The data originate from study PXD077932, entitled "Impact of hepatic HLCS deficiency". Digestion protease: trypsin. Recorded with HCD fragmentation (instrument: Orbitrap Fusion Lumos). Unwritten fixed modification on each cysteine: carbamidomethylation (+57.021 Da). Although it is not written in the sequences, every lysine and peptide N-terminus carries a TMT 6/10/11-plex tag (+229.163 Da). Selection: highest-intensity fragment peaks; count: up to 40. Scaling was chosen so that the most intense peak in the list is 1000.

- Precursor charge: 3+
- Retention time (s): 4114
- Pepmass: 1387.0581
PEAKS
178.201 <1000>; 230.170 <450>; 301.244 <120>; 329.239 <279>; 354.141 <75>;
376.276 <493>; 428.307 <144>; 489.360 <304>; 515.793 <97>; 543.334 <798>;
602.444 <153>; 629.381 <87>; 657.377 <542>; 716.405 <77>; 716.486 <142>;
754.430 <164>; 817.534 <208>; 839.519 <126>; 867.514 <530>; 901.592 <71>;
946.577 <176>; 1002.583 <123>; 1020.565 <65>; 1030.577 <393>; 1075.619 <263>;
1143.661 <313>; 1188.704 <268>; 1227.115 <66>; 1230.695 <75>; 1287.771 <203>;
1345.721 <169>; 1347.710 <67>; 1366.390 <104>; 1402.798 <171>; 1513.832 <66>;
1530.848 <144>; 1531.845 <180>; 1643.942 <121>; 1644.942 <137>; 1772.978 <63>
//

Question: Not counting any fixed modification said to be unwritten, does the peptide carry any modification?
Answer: Yes. To be listed: oxidation on M11.

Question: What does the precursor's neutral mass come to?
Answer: Using (m/z − 1.00728) × 3, the mass is 4158.152 Da.

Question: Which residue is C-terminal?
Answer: Lysine, symbol K.

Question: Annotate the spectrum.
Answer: y1 +K 376.276, y2 +L 489.360, y3 +I 602.444, y4 +N 716.486, y5 +T 817.534, y6 +E 946.577, y7 +E 1075.619, y8 +L 1188.704, y9 +V 1287.771, y10 +D 1402.798, y11 +Q 1530.848, y12 +L 1643.942, y13 +E 1772.978, b1 +V 329.239, b2 +V 428.307, b3 +D 543.334, b4 +N 657.377, b5 +P 754.430, b6 +I 867.514, b7 +Y 1030.577, b8 +L 1143.661, b9 +S 1230.695, b10 +D 1345.721, y11-NH3 1513.832, a1 301.244, a4 629.381, a6 839.519, a7 1002.583, int. ESH 354.141, intact tag 230.170, y11 iso1 1531.845, y12 iso1 1644.942

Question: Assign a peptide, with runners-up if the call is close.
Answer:
- VVDNPIYLSDM(ox)GAALTGAESHELQDVLEETNILK (confidence 99%)

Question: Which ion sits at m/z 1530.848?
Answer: The ion at m/z 1530.848 is y11, corresponding to the last 11 residues (QDVLEETNILK), charge 1+.

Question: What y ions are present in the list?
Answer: y1, y2, y3, y4, y5, y6, y7, y8, y9, y10, y11, y12 and y13.

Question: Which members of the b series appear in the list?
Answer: b1, b2, b3, b4, b5, b6, b7, b8, b9 and b10.

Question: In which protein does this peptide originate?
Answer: Lon protease homolog, mitochondrial (Lonp1, Q8CGK3), residues 313 to 346.